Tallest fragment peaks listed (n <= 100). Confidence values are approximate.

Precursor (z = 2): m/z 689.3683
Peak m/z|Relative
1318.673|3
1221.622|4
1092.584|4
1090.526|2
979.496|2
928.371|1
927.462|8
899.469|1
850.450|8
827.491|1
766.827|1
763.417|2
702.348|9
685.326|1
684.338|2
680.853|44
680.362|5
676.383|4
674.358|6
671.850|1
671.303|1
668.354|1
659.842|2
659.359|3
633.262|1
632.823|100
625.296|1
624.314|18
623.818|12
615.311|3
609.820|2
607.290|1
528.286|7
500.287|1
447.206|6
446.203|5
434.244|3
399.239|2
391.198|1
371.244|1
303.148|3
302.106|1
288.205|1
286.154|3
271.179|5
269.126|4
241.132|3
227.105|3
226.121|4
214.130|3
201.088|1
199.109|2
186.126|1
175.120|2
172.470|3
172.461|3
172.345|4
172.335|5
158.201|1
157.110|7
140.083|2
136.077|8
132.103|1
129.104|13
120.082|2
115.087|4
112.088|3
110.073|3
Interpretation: REIESSPQYRL
Chance of being right: 99%
Chemical formula: C59H96N18O20; Error: +12.5 ppm; Matched intensity: 49%; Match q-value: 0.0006; Source protein: Ataxin-2-like protein (ATXN2L, Q8WWM7); Position in protein: 301-311; Protein's organism: Homo sapiens; Precursor neutral mass: 1376.722 Da; Residues the ladder does not order: P7-Q8
Assignments: 112.088 is imm R-NH3, 132.103 is y1, 136.077 is imm Y, 226.121 is int PQ, 269.126 is b2-NH3, 271.179 is y2-NH3, 286.154 is b2, 288.205 is y2, 371.244 is a3, 391.198 is b7-H2O 2+, 399.239 is b3, 434.244 is y3-NH3, 500.287 is a4, 528.286 is b4, 615.311 is b5, 623.818 is b10 2+, 624.314 is b10 2+ M+1, 659.359 is y5-NH3, 674.358 is a6, 676.383 is y5, 680.362 is prec-H2O 2+, 680.853 is prec-NH3 2+, 684.338 is b6-H2O, 685.326 is b6-NH3, 702.348 is b6, 763.417 is y6, 850.450 is y7, 899.469 is a8, 927.462 is b8, 979.496 is y8, 1090.526 is b9, 1092.584 is y9, 1221.622 is y10

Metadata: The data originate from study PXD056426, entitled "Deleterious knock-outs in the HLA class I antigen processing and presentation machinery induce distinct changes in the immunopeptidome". Species sampled: Homo sapiens. Sample conditions: strain: HAP1; material: cultured cells; extract: HLA class I immunopeptides (W6/32 immunoprecipitation). Digestion: none; peptides measured without protease treatment. Fragmentation: HCD; instrument: Q Exactive HF.